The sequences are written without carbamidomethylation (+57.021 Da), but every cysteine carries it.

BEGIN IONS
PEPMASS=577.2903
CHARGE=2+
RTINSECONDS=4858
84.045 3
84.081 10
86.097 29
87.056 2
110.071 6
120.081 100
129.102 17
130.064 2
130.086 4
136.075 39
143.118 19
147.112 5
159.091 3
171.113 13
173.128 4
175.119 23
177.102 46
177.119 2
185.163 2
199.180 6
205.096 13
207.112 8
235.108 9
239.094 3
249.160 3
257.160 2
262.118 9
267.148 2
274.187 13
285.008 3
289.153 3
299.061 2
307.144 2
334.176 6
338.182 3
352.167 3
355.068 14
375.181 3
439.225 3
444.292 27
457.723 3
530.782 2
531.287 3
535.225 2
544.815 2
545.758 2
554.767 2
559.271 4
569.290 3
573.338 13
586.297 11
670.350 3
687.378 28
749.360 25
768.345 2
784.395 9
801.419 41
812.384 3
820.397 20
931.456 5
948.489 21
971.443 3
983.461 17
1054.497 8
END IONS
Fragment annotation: 175.12 -> y1 +R, 338.18 -> y2 +Y, 439.23 -> y3 +T, 586.30 -> y4 +F, 749.36 -> y5 +Y, 375.18 -> y5(2+), 820.40 -> y6 +A, 983.46 -> y7 +Y, 1054.50 -> y8 +A, 171.11 -> b2 +VA, 334.18 -> b3 +Y, 143.12 -> a2, 207.11 -> int(AY-28), 235.11 -> int(AY), 120.08 -> Imm-F, 136.08 -> Imm-Y
Shortlist: {"VAYAYFTYR": 0.98}
Elemental formula: C57H76N12O14 | Theoretical neutral mass: 1152.5604 Da | Matched intensity: 44% | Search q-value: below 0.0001 | Organism: Bacillus atrophaeus | Measured neutral mass: 1152.566 Da | Residues whose order the peaks leave open: none
Likely co-fragmented peptide: GFFNNEGIVR, 2+, precursor 576.79. Ions: 205.10 -> b2, 274.19 -> y2, 352.17 -> b3, 444.29 -> y4, 573.34 -> y5, 687.38 -> y6, 801.42 -> y7, 948.49 -> y8

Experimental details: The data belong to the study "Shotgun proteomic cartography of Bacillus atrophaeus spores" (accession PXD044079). Taxonomy: Bacillus atrophaeus ATCC 9372. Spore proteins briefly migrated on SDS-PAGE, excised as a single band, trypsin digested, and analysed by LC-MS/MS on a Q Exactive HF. Sample details: strain: ATCC 9372; material: spores; extract: SDS-PAGE single band, trypsin digest. Enzyme used for proteolysis: trypsin. For these measurements the instrument was Q Exactive HF.